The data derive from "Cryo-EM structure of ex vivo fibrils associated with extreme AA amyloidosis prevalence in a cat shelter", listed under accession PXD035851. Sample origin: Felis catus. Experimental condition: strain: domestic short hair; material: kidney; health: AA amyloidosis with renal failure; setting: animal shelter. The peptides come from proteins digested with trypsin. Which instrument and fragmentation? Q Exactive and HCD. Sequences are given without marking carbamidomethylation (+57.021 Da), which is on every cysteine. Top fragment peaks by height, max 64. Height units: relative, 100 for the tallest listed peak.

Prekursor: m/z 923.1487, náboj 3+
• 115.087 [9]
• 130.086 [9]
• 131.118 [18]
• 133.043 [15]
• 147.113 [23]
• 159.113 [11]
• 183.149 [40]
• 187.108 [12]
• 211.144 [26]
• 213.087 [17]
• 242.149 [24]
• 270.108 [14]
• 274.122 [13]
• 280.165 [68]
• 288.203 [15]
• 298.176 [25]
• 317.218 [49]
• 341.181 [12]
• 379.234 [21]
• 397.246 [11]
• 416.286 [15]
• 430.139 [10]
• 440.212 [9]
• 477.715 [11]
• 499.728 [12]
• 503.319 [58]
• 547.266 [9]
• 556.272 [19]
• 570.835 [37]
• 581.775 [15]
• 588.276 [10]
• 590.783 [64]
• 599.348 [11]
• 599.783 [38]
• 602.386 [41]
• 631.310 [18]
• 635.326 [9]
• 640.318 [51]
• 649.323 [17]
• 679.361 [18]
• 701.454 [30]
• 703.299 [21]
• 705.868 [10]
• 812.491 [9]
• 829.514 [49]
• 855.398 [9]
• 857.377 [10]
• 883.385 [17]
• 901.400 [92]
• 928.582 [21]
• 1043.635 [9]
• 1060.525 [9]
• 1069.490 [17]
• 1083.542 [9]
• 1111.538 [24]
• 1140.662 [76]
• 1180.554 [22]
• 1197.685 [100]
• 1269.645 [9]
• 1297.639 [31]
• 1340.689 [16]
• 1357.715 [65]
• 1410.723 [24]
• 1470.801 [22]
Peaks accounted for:
* 147.113 = y1 +K
* 317.218 = y3 +GI
* 159.113 = y3 2+
* 416.286 = y4 +V
* 503.319 = y5 +S
* 602.386 = y6 +V
* 701.454 = y7 +V
* 829.514 = y8 +Q
* 928.582 = y9 +V
* 1140.662 = y11 +PD
* 570.835 = y11 2+
* 1197.685 = y12 +G
* 599.348 = y12 2+
* 1357.715 = y13 +C
* 679.361 = y13 2+
* 1470.801 = y14 +L
* 588.276 = b5
* 703.299 = b6 +D
* 901.400 = b8 +PT
* 499.728 = b9 2+ +P
* 1111.538 = b10 +L
* 556.272 = b10 2+
* 599.783 = b11 2+ +S
* 1297.639 = b12 +V
* 649.323 = b12 2+
* 1410.723 = b13 +L
* 705.868 = b13 2+
* 130.086 = y1-NH3
* 812.491 = y8-NH3
* 883.385 = b8-H2O
* 547.266 = b10-H2O 2+
* 1180.554 = b11-H2O
* 590.783 = b11-H2O 2+
* 640.318 = b12-H2O 2+
* 1083.542 = a10
* 1269.645 = a12
* 183.149 = internal-PL-CO
* 187.108 = internal-SV
* 211.144 = internal-PL
* 213.087 = internal-DP
* 270.108 = internal-GPD
* 274.122 = internal-LC
* 280.165 = internal-PLS-H2O
* 298.176 = internal-PLS
* 397.246 = internal-PLSV
* 430.139 = internal-CGPD
* 440.212 = internal-PDVQ
* 133.043 = Imm-C(cam)
Best hit: SDTQRDPTPLSVLCGPDVQVVSVGIK
P(correct): 0.99
Modified residues: only the fixed ones
Molecular formula: C118H199N33O41S
Precursor error: +0.7 ppm
Explained intensity: 86%
Bonds covered: 18 of 25
From protein: VWFA domain-containing protein (COL6A1, A0ABI8AFY4)
Protein positions: 732-757
Protein's organism: Felis catus